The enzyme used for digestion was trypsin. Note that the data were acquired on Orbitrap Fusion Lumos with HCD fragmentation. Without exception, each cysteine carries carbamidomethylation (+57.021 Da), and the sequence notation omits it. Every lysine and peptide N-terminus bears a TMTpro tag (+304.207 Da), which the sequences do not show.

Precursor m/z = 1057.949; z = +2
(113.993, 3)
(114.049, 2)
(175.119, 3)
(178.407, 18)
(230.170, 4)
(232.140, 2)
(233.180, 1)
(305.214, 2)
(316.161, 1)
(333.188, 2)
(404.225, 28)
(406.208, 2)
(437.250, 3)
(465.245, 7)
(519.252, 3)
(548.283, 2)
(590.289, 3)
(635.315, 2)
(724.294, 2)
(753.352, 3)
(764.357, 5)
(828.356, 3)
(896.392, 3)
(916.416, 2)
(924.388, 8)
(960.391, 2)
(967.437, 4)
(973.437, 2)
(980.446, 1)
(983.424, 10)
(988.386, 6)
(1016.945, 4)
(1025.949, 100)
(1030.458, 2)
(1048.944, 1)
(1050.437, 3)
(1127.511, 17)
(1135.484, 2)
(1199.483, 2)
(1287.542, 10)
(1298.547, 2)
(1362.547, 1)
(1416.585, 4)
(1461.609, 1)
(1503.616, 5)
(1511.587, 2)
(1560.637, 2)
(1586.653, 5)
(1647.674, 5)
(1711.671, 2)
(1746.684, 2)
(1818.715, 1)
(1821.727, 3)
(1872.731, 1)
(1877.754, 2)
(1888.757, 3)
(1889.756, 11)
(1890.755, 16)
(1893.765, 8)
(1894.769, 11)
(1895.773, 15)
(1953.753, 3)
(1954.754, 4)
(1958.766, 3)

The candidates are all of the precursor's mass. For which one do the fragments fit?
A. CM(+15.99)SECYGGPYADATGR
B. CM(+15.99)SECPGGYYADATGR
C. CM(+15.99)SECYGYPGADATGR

It is B, CM(+15.99)SECPGGYYADATGR. The b and y ions that match come to 16 for A, 20 for B and 14 for C.

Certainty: 0.99
Fragment assignments:
175.119	y(1)
232.140	y(2)
305.214	intact tag
316.161	y(3)-NH3
333.188	y(3)
404.225	y(4)
437.250	a(1)
465.245	b(1)
519.252	y(5)
548.283	b(2)-CH4SO
590.289	y(6)
635.315	b(3)-CH4SO
753.352	y(7)
764.357	b(4)-CH4SO
828.356	b(4)
916.416	y(8)
924.388	b(5)-CH4SO
960.391	a(5)
973.437	y(9)
988.386	b(5)
1025.949	p-CH4SO++
1030.458	y(10)
1048.944	p-H2O++
1127.511	y(11)
1135.484	b(8)-CH4SO
1199.483	b(8)
1287.542	y(12)
1298.547	b(9)-CH4SO
1362.547	b(9)
1416.585	y(13)
1461.609	b(10)-CH4SO
1503.616	y(14)
1586.653	y(15)-CH4SO
1647.674	b(12)-CH4SO
1711.671	b(12)